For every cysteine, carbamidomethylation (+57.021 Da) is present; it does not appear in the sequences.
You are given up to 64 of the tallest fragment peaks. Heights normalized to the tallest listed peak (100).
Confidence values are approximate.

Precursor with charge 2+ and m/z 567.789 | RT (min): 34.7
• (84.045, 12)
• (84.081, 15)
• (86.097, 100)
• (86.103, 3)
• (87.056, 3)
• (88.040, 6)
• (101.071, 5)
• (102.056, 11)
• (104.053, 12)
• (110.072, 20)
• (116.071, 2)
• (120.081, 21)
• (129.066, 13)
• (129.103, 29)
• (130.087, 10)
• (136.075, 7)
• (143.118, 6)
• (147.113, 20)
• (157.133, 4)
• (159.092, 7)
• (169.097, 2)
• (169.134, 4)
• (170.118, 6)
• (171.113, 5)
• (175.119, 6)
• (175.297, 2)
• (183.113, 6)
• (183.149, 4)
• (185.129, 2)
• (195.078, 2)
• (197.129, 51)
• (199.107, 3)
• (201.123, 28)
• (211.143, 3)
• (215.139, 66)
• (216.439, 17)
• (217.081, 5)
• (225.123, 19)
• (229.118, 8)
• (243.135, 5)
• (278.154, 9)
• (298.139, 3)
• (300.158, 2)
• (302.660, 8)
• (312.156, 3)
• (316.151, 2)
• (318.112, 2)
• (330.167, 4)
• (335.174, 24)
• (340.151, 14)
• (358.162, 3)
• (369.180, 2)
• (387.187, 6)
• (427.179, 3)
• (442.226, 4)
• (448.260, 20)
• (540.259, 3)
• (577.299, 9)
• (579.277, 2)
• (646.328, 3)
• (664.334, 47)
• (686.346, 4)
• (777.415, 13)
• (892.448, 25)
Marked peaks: 84.05 -> E-H2O immonium, 84.08 -> K-NH3 immonium, 86.10 -> L/I immonium, 88.04 -> D immonium, 102.06 -> a1, 104.05 -> M immonium, 129.10 -> y1-H2O, 130.09 -> y1-NH3, 143.12 -> int. LG-CO, 147.11 -> y1, 171.11 -> int. LG, 183.11 -> int. LS-H2O, 201.12 -> int. LS, 215.14 -> a2, 217.08 -> int. SE, 225.12 -> b2-H2O, 229.12 -> int. ID, 243.14 -> b2, 278.15 -> y2, 298.14 -> int. DLS-H2O, 300.16 -> int. ELG, 316.15 -> int. DLS, 330.17 -> a3, 335.17 -> y3, 340.15 -> b3-H2O, 358.16 -> b3, 387.19 -> int. SELG, 448.26 -> y4, 540.26 -> b5-H2O, 577.30 -> y5, 646.33 -> y6-H2O, 664.33 -> y6, 777.42 -> y7, 892.45 -> y8
Call: EIDLSELGMK
P(correct): 99%
Elemental formula: C48H83N11O18S; Calculated mass: 1133.5638 Da; Matched intensity: 72%; Bonds covered: 8 of 9; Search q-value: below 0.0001; Organism: Echinococcus multilocularis; Stretches of unproven order: E1-I2

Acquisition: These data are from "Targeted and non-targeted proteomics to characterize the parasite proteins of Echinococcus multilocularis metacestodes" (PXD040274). Species sampled: Echinococcus multilocularis. The sample: material: metacestode vesicle tissue; method: nanoLC C18, Q Exactive, data-dependent label-free. The peptides result from digestion with trypsin. The experiment used HCD for fragmentation.